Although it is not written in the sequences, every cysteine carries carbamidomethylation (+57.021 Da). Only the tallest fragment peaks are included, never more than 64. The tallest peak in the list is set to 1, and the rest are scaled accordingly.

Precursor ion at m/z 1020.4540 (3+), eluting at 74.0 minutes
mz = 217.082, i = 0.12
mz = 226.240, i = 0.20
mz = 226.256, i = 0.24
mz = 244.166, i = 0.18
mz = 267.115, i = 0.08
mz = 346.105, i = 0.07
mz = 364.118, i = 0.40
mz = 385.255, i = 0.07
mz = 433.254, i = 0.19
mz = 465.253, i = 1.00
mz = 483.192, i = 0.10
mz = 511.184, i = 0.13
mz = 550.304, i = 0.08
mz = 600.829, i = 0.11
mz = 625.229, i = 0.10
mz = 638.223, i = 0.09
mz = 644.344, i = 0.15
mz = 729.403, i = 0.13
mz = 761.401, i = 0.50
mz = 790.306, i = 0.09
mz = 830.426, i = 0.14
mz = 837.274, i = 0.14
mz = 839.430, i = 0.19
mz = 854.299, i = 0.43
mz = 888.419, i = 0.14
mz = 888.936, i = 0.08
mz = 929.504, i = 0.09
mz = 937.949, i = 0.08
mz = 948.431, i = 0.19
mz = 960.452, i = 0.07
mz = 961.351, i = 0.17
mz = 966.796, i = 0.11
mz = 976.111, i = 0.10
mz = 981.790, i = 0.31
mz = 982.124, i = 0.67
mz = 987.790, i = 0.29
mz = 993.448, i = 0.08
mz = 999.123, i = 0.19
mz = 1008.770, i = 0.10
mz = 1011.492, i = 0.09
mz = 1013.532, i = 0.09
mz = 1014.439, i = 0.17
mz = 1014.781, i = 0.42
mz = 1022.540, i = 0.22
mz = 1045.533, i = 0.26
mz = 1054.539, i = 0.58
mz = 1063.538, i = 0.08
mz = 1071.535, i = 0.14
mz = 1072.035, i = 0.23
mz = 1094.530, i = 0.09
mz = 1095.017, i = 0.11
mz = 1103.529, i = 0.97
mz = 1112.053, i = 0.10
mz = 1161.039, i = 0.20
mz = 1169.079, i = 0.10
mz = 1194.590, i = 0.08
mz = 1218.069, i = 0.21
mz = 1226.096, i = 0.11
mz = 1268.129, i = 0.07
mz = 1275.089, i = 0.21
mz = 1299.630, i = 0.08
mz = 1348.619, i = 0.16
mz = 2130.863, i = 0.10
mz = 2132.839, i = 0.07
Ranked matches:
1. TDM[+15.9949]FNNDPSFVSS[+79.9663]PHSTGIPGSM[+15.9949]RPLR: 80%
2. TDM[+15.9949]FNNDPSFVS[+79.9663]SPHSTGIPGSM[+15.9949]RPLR: 20%
Measured neutral mass: 3058.340 Da
Peak assignments (best match): b2 = 217.082, b3-H2O = 346.105, b3 = 364.118, y3 = 385.255, y8-CH4SO^2+ = 433.254, y8^2+ = 465.253, a4 = 483.192, b4 = 511.184, y10^2+ = 550.304, y11^2+ = 600.829, b5 = 625.229, y12^2+ = 644.344, y14-CH4SO^2+ = 729.403, y14^2+ = 761.401, b7-CH4SO = 790.306, b7-NH3 = 837.274, y16-H3PO4^2+ = 839.430, b7 = 854.299, y16^2+ = 888.419, y8 = 929.504, y17^2+ = 937.949, y25^3+ = 948.431, prec-H3PO4^3+ = 987.790, prec-CH4SO^3+ = 999.123, y18^2+ = 1011.492, prec-H2O^3+ = 1014.439, prec-NH3^3+ = 1014.781, y20-H3PO4^2+ = 1054.539, y20-CH4SO^2+ = 1071.535, y20-CH4SO^2+ iso1 = 1072.035, y20-H2O^2+ = 1094.530, y20-NH3^2+ = 1095.017, y20^2+ = 1103.529, y21-H3PO4^2+ = 1112.053, y21^2+ = 1161.039, y22-H3PO4^2+ = 1169.079, y22^2+ = 1218.069, y23-H3PO4^2+ = 1226.096, y23^2+ = 1275.089, y24-H3PO4^2+ = 1299.630, y24^2+ = 1348.619, b19 = 2130.863

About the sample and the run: Taxonomy: Arabidopsis thaliana. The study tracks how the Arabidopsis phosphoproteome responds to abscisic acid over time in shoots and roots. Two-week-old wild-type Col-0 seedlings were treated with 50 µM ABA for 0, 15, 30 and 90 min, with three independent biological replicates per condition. Conditions of this sample: strain: Col-0; genotype: wild type; material: shoot; treatment: abscisic acid (ABA); dose: 50 µM; time: 90 min; extract: phosphopeptide enrichment (HAMMOC). The protein sample was treated with trypsin for digestion. Spectra from Q Exactive, fragmentation method HCD.